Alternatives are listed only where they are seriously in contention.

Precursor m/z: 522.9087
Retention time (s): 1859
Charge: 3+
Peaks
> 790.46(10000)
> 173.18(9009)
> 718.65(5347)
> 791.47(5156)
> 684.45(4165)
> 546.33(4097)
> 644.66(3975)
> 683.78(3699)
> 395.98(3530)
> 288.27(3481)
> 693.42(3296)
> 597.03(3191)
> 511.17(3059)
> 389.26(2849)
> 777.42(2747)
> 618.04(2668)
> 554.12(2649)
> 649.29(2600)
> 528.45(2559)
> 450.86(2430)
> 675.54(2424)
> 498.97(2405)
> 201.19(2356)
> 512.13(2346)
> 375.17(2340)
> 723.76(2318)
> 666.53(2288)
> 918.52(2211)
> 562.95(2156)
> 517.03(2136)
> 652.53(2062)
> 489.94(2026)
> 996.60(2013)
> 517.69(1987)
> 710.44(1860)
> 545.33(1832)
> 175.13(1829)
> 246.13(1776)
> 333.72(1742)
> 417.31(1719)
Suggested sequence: MNEHHQPFEEIR
ID confidence: 0.99
Calculated mass: 1565.7045 Da
Mass error: -0.2 ppm
Matched intensity: 56%
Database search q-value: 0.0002
Order not fixed by the main ion series: none
Ion assignments: 175.13 [y1], 288.27 [y2], 417.31 [y3], 546.33 [y4], 693.42 [y5], 790.46 [y6], 395.98 [y6²⁺], 918.52 [y7], 528.45 [y8²⁺], 597.03 [y9²⁺], 718.65 [y11²⁺], 246.13 [b2], 375.17 [b3], 649.29 [b5], 777.42 [b6], 389.26 [b6²⁺], 511.17 [b8²⁺], 450.86 [y7-H2O²⁺], 652.53 [y10-H2O²⁺], 517.03 [prec-H2O³⁺], 791.47 [y6 iso1]

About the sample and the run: Proteins were cut into peptides with trypsin. Fragment spectra were generated by HCD and measured on Orbitrap Fusion. Fragment masses are of low resolution, good to about 0.5 m/z.